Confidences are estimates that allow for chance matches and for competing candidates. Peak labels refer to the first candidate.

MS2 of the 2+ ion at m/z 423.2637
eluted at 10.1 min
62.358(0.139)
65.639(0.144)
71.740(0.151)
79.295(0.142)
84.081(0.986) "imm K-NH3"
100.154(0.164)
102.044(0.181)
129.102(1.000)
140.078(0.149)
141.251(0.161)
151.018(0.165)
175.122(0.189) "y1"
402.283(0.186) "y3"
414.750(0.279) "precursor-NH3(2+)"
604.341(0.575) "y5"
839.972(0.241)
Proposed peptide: KISDKVR
Certainty: firm
Modified residues: none
Chemical formula: C36H68N12O11
Mass error: -0.2 ppm
Matched intensity: 46%
Cleavages seen: 3 of 6
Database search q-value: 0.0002
Protein match: Lipoprotein (BATR1942_02175, A0ABN3Z653)
Residues: 135-141
Taxon: Bacillus atrophaeus
Precursor neutral mass: 844.513 Da

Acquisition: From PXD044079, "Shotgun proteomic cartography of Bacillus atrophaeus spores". Origin (species): Bacillus atrophaeus ATCC 9372. The sample: strain: ATCC 9372; material: spores; extract: SDS-PAGE single band, trypsin digest. The enzyme used for digestion was trypsin. Acquired on Q Exactive HF.